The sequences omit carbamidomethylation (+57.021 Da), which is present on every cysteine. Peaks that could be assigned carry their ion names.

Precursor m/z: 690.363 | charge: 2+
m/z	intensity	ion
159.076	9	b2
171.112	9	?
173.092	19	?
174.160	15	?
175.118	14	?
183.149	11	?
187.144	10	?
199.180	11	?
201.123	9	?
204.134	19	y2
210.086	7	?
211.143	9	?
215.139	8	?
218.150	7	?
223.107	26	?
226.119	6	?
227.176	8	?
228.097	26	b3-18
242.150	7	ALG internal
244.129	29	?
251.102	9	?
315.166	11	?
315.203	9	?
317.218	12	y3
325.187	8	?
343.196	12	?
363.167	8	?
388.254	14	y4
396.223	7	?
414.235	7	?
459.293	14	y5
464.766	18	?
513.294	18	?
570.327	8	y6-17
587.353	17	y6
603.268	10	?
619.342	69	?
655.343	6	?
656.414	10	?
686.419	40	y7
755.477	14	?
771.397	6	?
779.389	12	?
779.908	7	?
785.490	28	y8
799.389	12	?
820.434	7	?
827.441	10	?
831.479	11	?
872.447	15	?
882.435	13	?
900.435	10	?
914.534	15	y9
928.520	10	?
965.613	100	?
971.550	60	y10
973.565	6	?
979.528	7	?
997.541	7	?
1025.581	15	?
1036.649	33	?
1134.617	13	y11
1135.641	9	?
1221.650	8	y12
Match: ASSYGEVVQAALGK
Probability: 0.99
PTMs: none; Elemental formula: C60H98N16O21; Backbone bonds with an ion: 11 of 13; Observed mass: 1378.711 Da; Stretches of unproven order: A1-S2, G13-K14

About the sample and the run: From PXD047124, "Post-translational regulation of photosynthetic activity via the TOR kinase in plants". Sample organism: Nicotiana benthamiana. The sample: material: leaf; treatment: biotin labelling; extract: streptavidin enrichment of biotinylated proteins. The digestion used trypsin. The measurements used Q Exactive as the mass spectrometer and HCD for fragmentation.